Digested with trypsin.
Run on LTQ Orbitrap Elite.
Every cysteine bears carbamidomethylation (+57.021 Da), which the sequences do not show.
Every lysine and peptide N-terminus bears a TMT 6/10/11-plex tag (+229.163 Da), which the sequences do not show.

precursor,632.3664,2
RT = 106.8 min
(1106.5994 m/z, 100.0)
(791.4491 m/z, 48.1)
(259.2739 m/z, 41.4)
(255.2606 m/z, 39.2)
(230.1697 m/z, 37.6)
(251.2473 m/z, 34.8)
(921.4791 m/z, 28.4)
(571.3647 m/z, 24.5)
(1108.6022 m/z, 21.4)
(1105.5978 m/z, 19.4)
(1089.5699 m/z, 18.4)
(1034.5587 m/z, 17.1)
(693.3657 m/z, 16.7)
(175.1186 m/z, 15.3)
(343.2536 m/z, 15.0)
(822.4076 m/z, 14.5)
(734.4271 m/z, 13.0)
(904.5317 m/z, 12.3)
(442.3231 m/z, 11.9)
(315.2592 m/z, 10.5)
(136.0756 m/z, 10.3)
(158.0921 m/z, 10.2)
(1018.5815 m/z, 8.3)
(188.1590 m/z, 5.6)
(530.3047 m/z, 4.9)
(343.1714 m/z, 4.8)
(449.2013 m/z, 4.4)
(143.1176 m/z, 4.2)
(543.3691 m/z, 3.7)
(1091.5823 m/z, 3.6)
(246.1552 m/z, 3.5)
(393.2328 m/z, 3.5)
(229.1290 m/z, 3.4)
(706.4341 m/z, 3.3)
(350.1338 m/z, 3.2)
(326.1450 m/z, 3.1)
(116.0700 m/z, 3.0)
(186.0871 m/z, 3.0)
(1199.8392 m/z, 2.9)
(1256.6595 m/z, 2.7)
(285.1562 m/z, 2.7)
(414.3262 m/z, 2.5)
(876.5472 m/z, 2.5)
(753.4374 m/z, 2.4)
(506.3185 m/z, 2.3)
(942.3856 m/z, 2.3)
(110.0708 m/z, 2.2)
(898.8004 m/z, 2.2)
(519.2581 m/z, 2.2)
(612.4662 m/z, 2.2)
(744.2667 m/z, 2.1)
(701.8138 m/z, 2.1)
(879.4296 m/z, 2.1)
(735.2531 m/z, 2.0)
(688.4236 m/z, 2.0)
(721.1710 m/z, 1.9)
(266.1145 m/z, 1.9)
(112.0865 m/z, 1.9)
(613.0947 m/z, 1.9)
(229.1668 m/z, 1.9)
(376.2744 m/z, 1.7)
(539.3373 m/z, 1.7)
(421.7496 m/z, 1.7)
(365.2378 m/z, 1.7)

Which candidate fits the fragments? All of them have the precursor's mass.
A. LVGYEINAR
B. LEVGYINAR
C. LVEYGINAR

C fits best. The counts of b and y ions that match are 9 for A, 9 for B and 13 for C.

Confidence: 0.99
Assigned peaks: immonium R-NH3 = 112.0865, immonium Y = 136.0756, y1-NH3 = 158.0921, y1 = 175.1186, y2-NH3 = 229.1290, whole tag = 230.1697, y2 = 246.1552, int(GIN) = 285.1562, a1 = 315.2592, y3-NH3 = 343.1714, b1 = 343.2536, int(EYG) = 350.1338, a2 = 414.3262, b2 = 442.3231, int(VEYG) = 449.2013, y5 = 530.3047, a3 = 543.3691, b3 = 571.3647, y6 = 693.3657, a4 = 706.4341, b4 = 734.4271, b5 = 791.4491, y7 = 822.4076, b6 = 904.5317, y8 = 921.4791, b7 = 1018.5815